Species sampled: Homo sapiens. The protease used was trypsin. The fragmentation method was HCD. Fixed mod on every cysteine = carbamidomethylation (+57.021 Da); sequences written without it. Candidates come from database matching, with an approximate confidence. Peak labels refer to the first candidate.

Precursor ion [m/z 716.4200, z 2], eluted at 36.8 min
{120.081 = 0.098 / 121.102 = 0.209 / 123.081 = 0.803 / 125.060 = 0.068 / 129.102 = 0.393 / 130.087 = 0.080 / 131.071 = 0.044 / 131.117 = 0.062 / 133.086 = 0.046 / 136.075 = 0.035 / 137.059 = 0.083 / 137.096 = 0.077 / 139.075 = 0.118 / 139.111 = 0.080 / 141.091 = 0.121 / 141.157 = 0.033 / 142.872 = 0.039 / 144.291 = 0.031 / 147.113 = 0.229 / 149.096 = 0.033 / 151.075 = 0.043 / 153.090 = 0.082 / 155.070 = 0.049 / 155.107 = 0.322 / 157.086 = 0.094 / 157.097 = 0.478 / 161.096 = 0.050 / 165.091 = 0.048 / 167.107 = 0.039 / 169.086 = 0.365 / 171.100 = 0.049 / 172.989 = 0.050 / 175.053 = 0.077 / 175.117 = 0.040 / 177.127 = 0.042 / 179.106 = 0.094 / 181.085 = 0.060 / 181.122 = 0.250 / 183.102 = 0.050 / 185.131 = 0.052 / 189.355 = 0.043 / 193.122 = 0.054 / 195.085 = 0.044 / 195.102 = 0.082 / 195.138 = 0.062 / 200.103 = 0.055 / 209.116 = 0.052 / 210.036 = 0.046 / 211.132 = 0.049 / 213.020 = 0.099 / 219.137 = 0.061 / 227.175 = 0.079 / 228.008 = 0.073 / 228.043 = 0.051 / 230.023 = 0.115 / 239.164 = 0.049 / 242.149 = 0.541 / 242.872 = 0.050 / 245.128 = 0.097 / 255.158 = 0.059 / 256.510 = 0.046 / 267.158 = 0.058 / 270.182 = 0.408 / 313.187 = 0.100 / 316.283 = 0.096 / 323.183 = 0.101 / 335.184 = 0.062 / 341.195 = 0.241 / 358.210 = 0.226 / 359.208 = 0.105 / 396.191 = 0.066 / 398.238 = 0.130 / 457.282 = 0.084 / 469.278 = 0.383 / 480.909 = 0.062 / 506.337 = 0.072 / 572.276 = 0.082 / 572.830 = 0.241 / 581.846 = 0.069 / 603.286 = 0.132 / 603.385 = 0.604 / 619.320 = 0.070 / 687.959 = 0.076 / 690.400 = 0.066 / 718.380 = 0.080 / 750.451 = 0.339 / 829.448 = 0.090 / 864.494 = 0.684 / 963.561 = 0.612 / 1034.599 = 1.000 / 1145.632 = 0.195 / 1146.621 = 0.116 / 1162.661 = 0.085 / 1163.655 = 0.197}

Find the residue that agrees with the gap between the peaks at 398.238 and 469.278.
Delta = 71.040; match: alanine (A) (residue mass 71.037).

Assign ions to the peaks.
147.11 = y1 +K | 506.34 = y4 +FLV | 603.39 = y5 +P | 750.45 = y6 +F | 864.49 = y7 +N | 963.56 = y8 +V | 1034.60 = y9 +A | 1162.66 = y10 +Q | 581.85 = y10^2 | 157.10 = b1 +[+43.0058]-I | 270.18 = b2 +L | 398.24 = b3 +Q | 469.28 = b4 +A | 829.45 = b7 +VNF | 130.09 = y1-17 | 1145.63 = y10-17 | 129.10 = a1 | 200.10 = int(QA) | 242.15 = int(LQ) | 245.13 = int(FP) | 313.19 = int(LQA) | 358.21 = int(PFL) | 457.28 = int(PFLV) | 120.08 = F immonium

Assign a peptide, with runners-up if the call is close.
[+43.0058]-ILQAVNFPFLVK
Assignment confidence: 0.99
Alternative assignments: none

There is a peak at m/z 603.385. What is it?
m/z 603.385 is labelled y5, which refers to the last 5 residues (PFLVK), charge 1+.

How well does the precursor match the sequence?
Error -2.2 ppm vs. calculated m/z 716.4216.

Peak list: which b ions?
b1, b2, b3, b4 and b7.

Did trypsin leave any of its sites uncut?
No, none.